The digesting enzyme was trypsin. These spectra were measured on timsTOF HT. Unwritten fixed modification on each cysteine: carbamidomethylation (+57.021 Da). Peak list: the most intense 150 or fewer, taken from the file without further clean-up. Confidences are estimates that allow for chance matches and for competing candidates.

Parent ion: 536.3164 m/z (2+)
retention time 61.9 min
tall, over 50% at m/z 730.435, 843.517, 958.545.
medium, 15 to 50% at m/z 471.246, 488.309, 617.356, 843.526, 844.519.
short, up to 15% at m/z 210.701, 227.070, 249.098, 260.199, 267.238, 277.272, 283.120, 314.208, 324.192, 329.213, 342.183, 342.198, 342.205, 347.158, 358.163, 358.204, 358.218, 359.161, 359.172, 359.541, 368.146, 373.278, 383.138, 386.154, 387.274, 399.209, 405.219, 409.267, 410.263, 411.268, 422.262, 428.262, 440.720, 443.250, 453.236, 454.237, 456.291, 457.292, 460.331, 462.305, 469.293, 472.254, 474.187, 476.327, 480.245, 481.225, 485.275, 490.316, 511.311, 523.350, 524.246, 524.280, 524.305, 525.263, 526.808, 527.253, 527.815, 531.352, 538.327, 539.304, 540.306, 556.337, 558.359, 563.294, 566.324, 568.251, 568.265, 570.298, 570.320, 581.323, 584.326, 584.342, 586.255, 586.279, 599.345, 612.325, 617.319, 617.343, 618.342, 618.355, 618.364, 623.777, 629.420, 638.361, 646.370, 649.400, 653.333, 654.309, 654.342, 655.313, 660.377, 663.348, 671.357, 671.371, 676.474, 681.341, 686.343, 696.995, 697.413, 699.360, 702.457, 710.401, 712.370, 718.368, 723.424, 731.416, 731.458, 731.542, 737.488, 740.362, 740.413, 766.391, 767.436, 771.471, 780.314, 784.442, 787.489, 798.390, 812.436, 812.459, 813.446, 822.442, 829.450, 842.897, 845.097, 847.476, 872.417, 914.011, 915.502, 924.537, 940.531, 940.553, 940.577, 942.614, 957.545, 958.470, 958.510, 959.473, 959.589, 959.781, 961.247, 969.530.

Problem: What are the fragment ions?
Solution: y2 +LK (260.20); y3 +L (373.28); y4 +D (488.31); y5 +E (617.36); y6 +L (730.44); y7 +L (843.52); y7++ (422.26); y8 +D (958.55); b3 +LDL (342.21); b5 +LE (584.33); b6 +D (699.36); b7 +L (812.44); y5-H2O (599.35); y8-H2O (940.53); b3-H2O (324.19); b5-H2O (566.32); b6-H2O (681.34); a3 (314.21); a5 (556.34); a6 (671.36); a7 (784.44); internal LED (358.16); internal DLLE (471.25); y5 iso1 (618.36); y5 iso1 (618.36); y7 iso1 (844.52)

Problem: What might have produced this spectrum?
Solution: LDLLEDLLK
How sure: 99%
Next best: none